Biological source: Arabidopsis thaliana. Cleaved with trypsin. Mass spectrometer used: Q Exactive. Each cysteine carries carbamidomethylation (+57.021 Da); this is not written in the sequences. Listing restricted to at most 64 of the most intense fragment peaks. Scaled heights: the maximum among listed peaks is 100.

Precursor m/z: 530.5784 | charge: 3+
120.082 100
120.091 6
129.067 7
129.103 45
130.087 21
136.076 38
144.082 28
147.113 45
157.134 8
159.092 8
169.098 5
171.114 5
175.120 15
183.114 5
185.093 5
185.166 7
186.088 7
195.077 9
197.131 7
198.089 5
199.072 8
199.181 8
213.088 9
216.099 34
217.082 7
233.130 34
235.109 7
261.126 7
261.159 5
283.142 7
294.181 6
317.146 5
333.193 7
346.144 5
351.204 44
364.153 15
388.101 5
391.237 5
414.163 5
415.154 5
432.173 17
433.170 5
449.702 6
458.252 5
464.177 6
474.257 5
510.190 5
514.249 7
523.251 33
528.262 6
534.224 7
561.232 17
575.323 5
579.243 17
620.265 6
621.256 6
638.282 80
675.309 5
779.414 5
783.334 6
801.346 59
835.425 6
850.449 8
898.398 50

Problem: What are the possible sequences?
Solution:
1. TNTDFLPYN[Deamidated]GDGFK - 99%

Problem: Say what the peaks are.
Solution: 120.082 [imm. F], 638.282 [y6], 801.346 [y7], 898.398 [y8], 147.113 [y1], 129.103 [y1-H2O], 351.204 [y3], 136.076 [imm. Y], 216.099 [b2], 233.130 [internal PY-CO], 523.251 [y5], 130.087 [y1-NH3], 579.243 [b5], 561.232 [b5-H2O], 432.173 [b4], 364.153 [internal TDF], 199.072 [b2-NH3], 333.193 [y3-H2O], 217.082 [internal TD], 261.126 [internal PY], 294.181 [y2], 449.702 [y8++], 620.265 [y6-H2O], 621.256 [y6-NH3], 783.334 [y7-H2O], 198.089 [b2-H2O], 261.159 [internal FL], 317.146 [b3], 414.163 [b4-H2O], 675.309 [b6-NH3], 433.170 [internal PYN[Deamidated]G]

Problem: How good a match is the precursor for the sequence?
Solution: Against the calculated m/z of 530.5755, the error is +5.5 ppm.

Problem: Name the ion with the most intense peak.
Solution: The ion imm. F accounts for m/z 120.082: the immonium ion of phenylalanine.

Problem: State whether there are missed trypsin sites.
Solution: None were missed.

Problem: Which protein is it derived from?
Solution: Oxygen-evolving enhancer protein 2-1, chloroplastic (PSBP1, Q42029), residues 91 to 104.